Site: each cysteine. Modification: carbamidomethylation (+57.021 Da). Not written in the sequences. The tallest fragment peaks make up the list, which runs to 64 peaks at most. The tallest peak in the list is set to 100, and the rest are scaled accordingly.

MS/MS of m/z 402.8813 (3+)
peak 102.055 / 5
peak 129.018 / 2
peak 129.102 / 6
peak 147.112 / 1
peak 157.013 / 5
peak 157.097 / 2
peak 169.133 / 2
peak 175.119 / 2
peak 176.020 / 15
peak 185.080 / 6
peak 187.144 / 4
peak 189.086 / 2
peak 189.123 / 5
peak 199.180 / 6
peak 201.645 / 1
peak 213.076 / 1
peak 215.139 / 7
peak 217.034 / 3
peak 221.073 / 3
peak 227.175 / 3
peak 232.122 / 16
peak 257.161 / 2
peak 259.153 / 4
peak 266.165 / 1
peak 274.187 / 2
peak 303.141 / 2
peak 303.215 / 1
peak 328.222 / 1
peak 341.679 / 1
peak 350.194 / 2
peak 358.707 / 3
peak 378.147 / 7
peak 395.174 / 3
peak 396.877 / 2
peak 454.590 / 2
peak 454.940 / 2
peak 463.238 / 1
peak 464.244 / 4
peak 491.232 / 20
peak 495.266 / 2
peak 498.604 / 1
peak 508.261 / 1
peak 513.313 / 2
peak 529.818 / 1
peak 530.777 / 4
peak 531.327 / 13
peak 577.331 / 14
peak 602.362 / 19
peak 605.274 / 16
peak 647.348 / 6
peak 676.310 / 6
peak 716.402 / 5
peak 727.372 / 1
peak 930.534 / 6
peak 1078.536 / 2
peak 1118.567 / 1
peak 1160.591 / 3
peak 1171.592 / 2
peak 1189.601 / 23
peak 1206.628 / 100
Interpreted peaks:
m/z 147.112: y1
m/z 303.215: y2
m/z 201.645: y3^2
m/z 531.327: y4
m/z 266.165: y4^2
m/z 602.362: y5
m/z 716.402: y6
m/z 358.707: y6^2
m/z 378.147: b3
m/z 491.232: b4
m/z 605.274: b5
m/z 676.310: b6
m/z 129.102: y1-H2O
m/z 513.313: y4-H2O
m/z 257.161: y4-H2O^2
m/z 350.194: y6-NH3^2
m/z 463.238: a4
m/z 396.877: p-H2O^3
m/z 1206.628: p
m/z 102.055: immonium E
Possible identities:
1. M[Oxidation]FT[Dehydrated]INAEVRK, 0.65

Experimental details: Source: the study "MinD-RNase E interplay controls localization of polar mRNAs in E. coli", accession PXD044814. In terms of species, the sample is from Escherichia coli. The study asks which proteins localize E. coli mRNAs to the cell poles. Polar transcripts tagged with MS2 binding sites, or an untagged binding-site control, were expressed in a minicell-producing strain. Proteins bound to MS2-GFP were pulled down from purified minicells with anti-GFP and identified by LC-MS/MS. Experimental condition: strain: chi1488 (minicell-producing); material: minicells (cell poles); extract: anti-GFP pull-down of MS2-GFP-bound RNA, on-bead tryptic digest. Digestion of the proteins employed trypsin. The peptides were measured on Q Exactive Plus. Note that fragments of known charge are reported as if singly charged.